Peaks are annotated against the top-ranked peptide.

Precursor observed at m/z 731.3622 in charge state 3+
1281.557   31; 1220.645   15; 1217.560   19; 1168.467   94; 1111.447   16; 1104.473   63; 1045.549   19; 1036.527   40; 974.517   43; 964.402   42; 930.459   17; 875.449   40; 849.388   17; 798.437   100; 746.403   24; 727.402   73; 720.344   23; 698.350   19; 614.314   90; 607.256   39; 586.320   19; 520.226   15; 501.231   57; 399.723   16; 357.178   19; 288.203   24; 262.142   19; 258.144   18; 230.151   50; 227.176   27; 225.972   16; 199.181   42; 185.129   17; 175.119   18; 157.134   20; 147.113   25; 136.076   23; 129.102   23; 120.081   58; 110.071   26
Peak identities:
ion	m/z
y1 +K	147.113
y2 +D	262.142
y4 +EE	520.226
y5 +S	607.256
y6 +L	720.344
y7 +E	849.388
y8 +D	964.402
y9 +M(+15.99)	1111.447
y10 +G	1168.467
y11 +L	1281.557
b2 +(+57.02)-SL	258.144
b4 +QD	501.231
b5 +I	614.314
b6 +I	727.402
b7 +A	798.437
y1-H2O	129.102
y10-CH4SO	1104.473
y11-CH4SO	1217.560
a2	230.151
a5	586.320
int(IA-CO)	157.134
int(IA)	185.129
int(II-CO)	199.181
int(II)	227.176
int(LQD)	357.178
Suggested sequence: (+57.02)-SLQDIIAILGM(+15.99)DELSEEDK
Posterior probability: 70%

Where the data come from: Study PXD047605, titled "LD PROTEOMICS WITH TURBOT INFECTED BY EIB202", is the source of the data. Source species: Scophthalmus maximus. Sample conditions: material: liver lipid droplets; time: 48 hours post-injection; treatment: PBS injection (control). Proteins were proteolysed with trypsin. Fragmentation: HCD; instrument: Q Exactive HF.